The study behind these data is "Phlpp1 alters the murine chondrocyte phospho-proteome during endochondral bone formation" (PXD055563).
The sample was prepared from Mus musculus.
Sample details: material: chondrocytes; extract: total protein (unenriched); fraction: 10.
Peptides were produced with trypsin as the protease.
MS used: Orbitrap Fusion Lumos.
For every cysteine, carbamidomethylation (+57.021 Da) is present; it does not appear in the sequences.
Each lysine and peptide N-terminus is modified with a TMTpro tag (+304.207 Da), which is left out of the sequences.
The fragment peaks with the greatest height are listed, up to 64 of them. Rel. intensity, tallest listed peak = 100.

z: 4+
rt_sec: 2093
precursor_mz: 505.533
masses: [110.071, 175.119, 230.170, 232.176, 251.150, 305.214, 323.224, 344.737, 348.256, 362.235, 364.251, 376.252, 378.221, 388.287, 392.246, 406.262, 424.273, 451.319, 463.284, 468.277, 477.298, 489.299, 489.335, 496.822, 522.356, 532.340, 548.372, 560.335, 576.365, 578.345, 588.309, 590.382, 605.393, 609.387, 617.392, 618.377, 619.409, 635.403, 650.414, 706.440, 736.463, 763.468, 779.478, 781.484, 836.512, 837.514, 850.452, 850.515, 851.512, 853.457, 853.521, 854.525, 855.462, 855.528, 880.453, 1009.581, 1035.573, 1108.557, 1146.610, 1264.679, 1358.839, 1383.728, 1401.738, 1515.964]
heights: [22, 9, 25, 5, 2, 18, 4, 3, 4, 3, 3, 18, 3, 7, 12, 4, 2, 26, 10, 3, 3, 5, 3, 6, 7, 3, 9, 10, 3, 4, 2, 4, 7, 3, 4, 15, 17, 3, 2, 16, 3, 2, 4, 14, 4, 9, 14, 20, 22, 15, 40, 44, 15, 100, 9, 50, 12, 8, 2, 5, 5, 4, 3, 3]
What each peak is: 175.119 = y1; 736.463 = y3; 1035.573 = y6; 1264.679 = y8; 1401.738 = y9; 376.252 = b1; 618.377 = b3; 378.221 = b4²⁺; 1146.610 = y7-NH3; 1383.728 = y9-H2O; 348.256 = a1; 477.298 = a2; 590.382 = a3; 110.071 = immonium H; 305.214 = tag ion
ID: AEIHTQPSDKER, probability 90%
PTMs: only the fixed ones; Formula: C74[13C]14H145N21[15N]4O28; Monoisotopic mass: 2018.1042 Da; Bond coverage: 6 of 11; Organism: Mus musculus; Neutral mass: 2018.103 Da; Order not shown by the fragments: E2-I3, T5-Q6, P7-D9, K10-E11